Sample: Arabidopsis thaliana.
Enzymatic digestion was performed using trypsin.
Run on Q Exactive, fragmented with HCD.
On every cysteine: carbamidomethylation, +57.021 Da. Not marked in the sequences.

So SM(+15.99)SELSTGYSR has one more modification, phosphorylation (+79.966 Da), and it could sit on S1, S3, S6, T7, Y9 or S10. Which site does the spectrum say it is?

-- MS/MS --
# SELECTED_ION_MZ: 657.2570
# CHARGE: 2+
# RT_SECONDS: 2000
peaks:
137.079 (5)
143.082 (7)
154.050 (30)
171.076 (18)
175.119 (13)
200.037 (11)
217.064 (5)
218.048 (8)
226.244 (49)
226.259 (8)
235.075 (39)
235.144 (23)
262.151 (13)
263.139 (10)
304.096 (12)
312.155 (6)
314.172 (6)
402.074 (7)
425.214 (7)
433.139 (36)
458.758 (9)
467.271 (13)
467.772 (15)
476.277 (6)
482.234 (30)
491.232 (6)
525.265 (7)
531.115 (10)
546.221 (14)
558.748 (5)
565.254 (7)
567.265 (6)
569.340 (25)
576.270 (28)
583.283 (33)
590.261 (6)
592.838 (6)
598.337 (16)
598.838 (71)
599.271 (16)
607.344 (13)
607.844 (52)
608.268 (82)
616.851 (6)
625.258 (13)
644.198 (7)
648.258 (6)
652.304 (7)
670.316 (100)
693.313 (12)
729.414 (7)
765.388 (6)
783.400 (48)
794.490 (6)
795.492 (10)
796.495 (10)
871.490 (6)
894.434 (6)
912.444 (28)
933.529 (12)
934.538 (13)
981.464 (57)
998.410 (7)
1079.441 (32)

Assigned site S3: SM(+15.99)S(+79.97)ELSTGYSR. Compatible with b2 at 235.075 and y9 at 1079.441: S3. Not compatible: S1. When tested against y6 at 670.316, y7 at 783.400 and y8 at 912.444, the placement at S3 holds and the placement at S6 does not. Ion evidence (y5 at 583.283, y6 at 670.316 and y7 at 783.400) fits S3, not T7.

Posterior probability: 99%
Peak assignments: {"171.08": "b2-CH4SO", "175.12": "y1", "217.06": "b2-H2O", "235.08": "b2", "262.15": "y2", "304.10": "b3-H3PO4", "402.07": "b3", "425.21": "y3", "433.14": "b4-H3PO4", "482.23": "y4", "491.23": "y9-H3PO4++", "531.12": "b4", "546.22": "b5-H3PO4", "583.28": "y5", "608.27": "prec-H3PO4++", "625.26": "prec-CH4SO++", "644.20": "b5", "648.26": "prec-H2O++", "652.30": "y6-H2O", "670.32": "y6", "765.39": "y7-H2O", "783.40": "y7", "894.43": "y8-H2O", "912.44": "y8", "981.46": "y9-H3PO4", "1079.44": "y9"}